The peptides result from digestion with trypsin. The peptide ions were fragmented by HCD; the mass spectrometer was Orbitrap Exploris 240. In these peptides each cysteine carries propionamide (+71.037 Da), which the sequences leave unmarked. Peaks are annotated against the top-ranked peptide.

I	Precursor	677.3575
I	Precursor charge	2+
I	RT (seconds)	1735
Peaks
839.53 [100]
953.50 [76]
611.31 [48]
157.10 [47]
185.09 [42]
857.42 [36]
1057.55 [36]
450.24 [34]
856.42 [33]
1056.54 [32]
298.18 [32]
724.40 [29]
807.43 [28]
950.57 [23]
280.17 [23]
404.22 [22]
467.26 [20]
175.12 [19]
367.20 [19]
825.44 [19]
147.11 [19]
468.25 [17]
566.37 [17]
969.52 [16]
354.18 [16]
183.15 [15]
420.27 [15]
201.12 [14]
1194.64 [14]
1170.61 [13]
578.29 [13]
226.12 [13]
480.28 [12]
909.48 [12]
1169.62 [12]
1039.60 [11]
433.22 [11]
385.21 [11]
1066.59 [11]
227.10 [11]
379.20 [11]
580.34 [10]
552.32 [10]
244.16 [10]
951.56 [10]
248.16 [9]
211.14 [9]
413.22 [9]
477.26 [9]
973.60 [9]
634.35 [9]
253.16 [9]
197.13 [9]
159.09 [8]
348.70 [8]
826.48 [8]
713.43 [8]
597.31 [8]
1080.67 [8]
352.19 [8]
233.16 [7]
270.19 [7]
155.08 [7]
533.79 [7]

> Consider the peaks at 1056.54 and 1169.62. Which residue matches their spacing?
gap=113.08; residue=leucine or isoleucine (L/I); residue mass=113.08

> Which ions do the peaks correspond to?
147.11: y1 | 248.16: y2 | 379.20: y3 | 450.24: y4 | 597.31: y5 | 856.42: y8 | 969.52: y9 | 1056.54: y10 | 1169.62: y11 | 185.09: b2 | 298.18: b3 | 385.21: b4 | 280.17: b3-H2O | 367.20: b4-H2O | 480.28: b5-H2O | 157.10: a2 | 857.42: y8 isotope | 1057.55: y10 isotope | 1170.61: y11 isotope

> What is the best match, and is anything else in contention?
SPLSISTAFAMTK
Probability: 0.99
Other candidates: none close